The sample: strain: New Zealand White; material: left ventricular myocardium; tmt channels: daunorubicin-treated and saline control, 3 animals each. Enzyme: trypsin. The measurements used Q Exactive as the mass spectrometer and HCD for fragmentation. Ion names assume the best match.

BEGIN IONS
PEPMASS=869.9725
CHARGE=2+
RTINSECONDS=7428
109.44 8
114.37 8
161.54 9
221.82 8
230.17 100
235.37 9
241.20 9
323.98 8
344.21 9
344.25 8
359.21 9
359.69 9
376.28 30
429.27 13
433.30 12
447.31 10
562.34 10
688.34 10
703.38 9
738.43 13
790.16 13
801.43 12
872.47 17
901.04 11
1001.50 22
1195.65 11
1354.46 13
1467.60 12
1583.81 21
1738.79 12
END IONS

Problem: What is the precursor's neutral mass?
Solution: 1737.930 Da, which is the difference m/z − 1.00728 multiplied by 2.

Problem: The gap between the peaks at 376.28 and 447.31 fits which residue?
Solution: Between the peaks lies a gap of 71.03, matching alanine (A), for which the residue mass is 71.04.

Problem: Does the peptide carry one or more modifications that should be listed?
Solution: Yes, as follows: a TMT 6/10/11-plex tag on the N-terminus and a TMT 6/10/11-plex tag on K13.

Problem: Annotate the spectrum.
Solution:
whole tag 230.17
y1 376.28
b9 1001.50
b8 872.47
y4 738.43
b7 801.43
b6 688.34
y2 447.31
b1 359.21

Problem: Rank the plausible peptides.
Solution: (tmt)-EGGGASLAEYQAK(tmt), probability 0.99

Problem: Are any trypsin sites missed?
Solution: No.